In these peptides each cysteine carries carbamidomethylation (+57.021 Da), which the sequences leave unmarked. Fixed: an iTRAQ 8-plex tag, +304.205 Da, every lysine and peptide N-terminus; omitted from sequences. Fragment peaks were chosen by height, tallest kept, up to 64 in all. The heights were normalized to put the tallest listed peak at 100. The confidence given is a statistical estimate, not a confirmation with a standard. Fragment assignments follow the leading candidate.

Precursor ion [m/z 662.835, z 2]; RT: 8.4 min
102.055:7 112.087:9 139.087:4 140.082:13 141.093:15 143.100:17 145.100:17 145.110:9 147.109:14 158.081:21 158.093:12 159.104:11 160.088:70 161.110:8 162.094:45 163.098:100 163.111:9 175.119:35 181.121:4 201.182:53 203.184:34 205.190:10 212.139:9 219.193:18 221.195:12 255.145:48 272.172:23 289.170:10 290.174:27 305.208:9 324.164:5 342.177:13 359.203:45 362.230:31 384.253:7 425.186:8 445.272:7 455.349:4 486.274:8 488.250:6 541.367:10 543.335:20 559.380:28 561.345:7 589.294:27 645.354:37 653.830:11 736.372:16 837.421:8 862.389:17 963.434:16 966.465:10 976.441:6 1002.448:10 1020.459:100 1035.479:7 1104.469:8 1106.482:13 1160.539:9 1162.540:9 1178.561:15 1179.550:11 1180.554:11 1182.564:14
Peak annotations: imm E = 102.06, imm R-NH3 = 112.09, y1-NH3+ = 158.09, y1+ = 175.12, y2-NH3+ = 255.15, y2+ = 272.17, y3-NH3+ = 342.18, y3+ = 359.20, b1+ = 362.23, b2-H2O+ = 445.27, y4+ = 488.25, y5+ = 589.29, precursor-H2O++ = 653.83, b5+ = 736.37, b6+ = 837.42, y8+ = 862.39, y9+ = 963.43, b7+ = 966.47, b8-H2O+ = 1035.48
Possible sequences:
- GTGSETESPR: near certain
Cleavages seen: 7 of 9
From protein: Fibrinogen alpha chain (FGA, P02671)
Organism: Homo sapiens
Specificity: one end was not made by the enzyme
Order taken from the database: G3-E5

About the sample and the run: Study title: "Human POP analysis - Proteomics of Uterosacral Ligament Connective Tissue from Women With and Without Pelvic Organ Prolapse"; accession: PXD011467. The sample derives from Homo sapiens. The sample: material: uterosacral ligament connective tissue. Protease for the digest: trypsin. The measurements were made on Q Exactive.